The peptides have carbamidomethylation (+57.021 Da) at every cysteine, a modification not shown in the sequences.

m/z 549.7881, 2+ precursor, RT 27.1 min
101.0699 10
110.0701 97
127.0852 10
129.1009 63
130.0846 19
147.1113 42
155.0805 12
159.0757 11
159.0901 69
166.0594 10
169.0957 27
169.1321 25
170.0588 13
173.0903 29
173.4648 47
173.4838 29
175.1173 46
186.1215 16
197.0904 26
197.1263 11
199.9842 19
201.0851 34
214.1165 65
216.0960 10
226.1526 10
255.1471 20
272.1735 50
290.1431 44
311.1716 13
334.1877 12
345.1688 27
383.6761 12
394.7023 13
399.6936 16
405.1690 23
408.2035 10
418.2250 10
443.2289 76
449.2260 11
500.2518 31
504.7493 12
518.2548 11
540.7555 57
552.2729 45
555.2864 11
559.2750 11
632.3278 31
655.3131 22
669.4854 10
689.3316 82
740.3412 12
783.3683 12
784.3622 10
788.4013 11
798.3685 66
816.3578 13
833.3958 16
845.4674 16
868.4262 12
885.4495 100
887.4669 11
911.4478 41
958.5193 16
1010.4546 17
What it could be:
1. VNPVHGFSNK (99%)
PTMs: none
Formula: C49H75N15O14
Calculated monoisotopic mass: 1097.5618 Da
Matched intensity: 42%
Backbone bonds with an ion: 6 of 9
Protein: Cytochrome c oxidase subunit 4 (H4Q32_020057, A0ABQ8LGK2)
Protein positions: 155-164
Protein's organism: Labeo rohita
Precursor neutral mass: 1097.562 Da
Order not fixed by the main ion series: G6-N9
Labelled peaks: 110.0701 imm. H, 129.1009 y1-H2O, 130.0846 y1-NH3, 147.1113 y1, 186.1215 a2, 197.0904 b2-NH3, 214.1165 b2, 311.1716 b3, 345.1688 y6²⁺, 394.7023 y7²⁺, 443.2289 y8²⁺, 500.2518 y9²⁺, 552.2729 y5, 689.3316 y6, 788.4013 y7, 868.4262 y8-NH3, 885.4495 y8

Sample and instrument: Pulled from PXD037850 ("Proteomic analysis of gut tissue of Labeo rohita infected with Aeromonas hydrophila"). The sample was taken from Labeo rohita. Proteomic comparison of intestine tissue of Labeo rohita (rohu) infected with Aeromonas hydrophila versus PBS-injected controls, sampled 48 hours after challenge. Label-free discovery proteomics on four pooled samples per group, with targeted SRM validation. Sample details: material: intestine tissue; treatment: vehicle (PBS injection); time: 48 hours post infection. Protease: trypsin. The fragmentation method was HCD, and the measurements were made on Orbitrap Fusion.